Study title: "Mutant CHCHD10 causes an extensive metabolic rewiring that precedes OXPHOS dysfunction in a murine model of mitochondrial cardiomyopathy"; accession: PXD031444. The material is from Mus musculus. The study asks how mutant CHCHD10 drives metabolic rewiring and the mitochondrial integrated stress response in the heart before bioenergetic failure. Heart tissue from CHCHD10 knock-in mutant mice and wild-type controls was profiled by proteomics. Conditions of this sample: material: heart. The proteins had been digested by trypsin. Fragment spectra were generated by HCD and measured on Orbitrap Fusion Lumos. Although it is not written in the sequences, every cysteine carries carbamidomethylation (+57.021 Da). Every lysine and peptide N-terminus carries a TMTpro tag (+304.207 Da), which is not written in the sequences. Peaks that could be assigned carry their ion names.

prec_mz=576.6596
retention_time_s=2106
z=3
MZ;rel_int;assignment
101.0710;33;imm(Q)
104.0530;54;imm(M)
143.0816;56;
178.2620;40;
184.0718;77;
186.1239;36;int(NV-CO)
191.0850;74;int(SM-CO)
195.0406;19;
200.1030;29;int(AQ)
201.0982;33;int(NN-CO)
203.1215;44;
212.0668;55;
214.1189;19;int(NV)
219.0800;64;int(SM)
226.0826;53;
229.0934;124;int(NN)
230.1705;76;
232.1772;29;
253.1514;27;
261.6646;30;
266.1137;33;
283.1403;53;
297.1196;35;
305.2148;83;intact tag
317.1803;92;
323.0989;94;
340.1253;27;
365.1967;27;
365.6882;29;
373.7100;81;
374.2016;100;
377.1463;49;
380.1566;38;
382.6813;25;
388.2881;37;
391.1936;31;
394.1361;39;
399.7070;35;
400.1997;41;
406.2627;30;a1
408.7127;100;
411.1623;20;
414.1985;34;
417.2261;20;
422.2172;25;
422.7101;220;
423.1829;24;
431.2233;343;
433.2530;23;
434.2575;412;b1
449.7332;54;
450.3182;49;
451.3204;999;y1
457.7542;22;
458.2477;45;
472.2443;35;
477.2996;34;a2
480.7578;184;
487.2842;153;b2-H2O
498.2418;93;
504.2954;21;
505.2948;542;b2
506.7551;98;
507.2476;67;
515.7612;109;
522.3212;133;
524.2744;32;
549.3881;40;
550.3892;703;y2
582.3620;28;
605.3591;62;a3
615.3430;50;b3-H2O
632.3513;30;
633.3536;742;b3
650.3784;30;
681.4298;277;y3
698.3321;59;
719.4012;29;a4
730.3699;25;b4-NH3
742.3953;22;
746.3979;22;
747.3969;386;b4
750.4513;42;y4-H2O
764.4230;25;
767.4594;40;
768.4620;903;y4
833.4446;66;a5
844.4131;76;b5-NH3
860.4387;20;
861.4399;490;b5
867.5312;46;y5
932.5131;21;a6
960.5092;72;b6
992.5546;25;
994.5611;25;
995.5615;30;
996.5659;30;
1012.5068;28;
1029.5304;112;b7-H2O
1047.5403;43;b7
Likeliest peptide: EAQNNVSMVK (prob. 99%)
Mods: only the fixed ones | Precursor mass error: +2.1 ppm | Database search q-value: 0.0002 | Source protein: Nebulette (Nebl, B7ZCI2) | Order not shown by the fragments: none